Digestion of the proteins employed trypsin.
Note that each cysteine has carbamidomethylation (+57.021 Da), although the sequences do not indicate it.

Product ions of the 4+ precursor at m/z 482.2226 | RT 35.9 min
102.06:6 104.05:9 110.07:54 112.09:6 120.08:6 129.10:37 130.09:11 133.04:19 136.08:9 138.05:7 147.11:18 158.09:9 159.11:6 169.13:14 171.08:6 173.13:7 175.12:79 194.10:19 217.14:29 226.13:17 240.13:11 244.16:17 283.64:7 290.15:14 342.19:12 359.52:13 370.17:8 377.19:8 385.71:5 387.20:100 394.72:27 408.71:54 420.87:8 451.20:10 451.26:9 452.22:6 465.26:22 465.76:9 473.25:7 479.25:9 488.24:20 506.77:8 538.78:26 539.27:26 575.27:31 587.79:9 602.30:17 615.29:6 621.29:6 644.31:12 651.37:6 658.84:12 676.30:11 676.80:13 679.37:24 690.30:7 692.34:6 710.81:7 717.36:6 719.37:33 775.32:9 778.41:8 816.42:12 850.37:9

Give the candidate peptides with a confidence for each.
* RGQHSLHLM(ox)CDSTPDR, 99%

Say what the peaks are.
175.12 y(1)
290.15 y(2)
387.20 y(3)
194.10 y(3)(2+)
488.24 y(4)
575.27 y(5)
690.30 y(6)
342.19 b(3)
479.25 b(4)
240.13 b(4)(2+)
283.64 b(5)(2+)
679.37 b(6)
816.42 b(7)
408.71 b(7)(2+)
465.26 b(8)(2+)
538.78 b(9)(2+)
359.52 b(9)(3+)
676.30 b(11)(2+)
451.20 b(11)(3+)
158.09 y(1)-17
370.17 y(3)-17
710.81 b(12)-18(2+)
651.37 a(6)
104.05 M immonium
110.07 H immonium
112.09 R-17 immonium
133.04 C(cam) immonium
676.80 b(11)(2+) iso1